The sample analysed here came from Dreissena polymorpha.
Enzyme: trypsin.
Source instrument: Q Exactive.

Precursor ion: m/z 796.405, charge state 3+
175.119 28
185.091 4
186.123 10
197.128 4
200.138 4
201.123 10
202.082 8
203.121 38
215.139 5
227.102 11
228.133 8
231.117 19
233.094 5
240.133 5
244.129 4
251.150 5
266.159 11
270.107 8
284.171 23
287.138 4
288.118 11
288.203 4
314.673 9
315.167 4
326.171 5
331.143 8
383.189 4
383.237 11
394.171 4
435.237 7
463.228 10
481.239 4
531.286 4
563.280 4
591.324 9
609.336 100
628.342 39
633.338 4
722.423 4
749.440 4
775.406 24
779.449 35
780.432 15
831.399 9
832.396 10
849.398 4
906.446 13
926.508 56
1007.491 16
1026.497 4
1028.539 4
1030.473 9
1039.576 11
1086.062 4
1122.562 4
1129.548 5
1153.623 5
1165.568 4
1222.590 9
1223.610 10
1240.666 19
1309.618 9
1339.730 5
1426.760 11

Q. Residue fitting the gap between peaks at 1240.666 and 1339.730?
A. The spacing of 99.064 matches valine (V), whose residue mass is 99.068.

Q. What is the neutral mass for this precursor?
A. The expression (m/z − 1.00728) × 3 evaluates to 2386.193 Da.

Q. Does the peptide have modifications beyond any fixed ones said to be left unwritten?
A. Yes. Reportable: carbamidomethylation on C8.

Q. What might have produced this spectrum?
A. VMTGELGC[Carbamidomethyl]LSVSNIFGIPEVHK, probability 0.99

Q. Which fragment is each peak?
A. 609.336 -> y5+ | 926.508 -> y8+ | 203.121 -> a2+ | 779.449 -> y7+ | 284.171 -> y2+ | 1240.666 -> y11+ | 231.117 -> b2+ | 383.237 -> y3+ | 1426.760 -> y13+ | 288.118 -> int(TGE) | 266.159 -> y2-H2O+ | 1039.576 -> y9+ | 227.102 -> int(PE) | 463.228 -> int(PEVH) | 201.123 -> int(LS) | 591.324 -> y5-H2O+ | 1030.473 -> b10-H2O+ | 270.107 -> int(TGE-H2O) | 331.143 -> int(LGC[Carbamidomethyl]) | 228.133 -> int(NI) | 202.082 -> int(SN) | 1153.623 -> y10+ | 233.094 -> int(MT) | 1129.548 -> b11-H2O+ | 326.171 -> int(PEV) | 1339.730 -> y12+ | 315.167 -> int(SNI) | 722.423 -> y6+ | 200.138 -> int(NI-CO) | 1028.539 -> y19++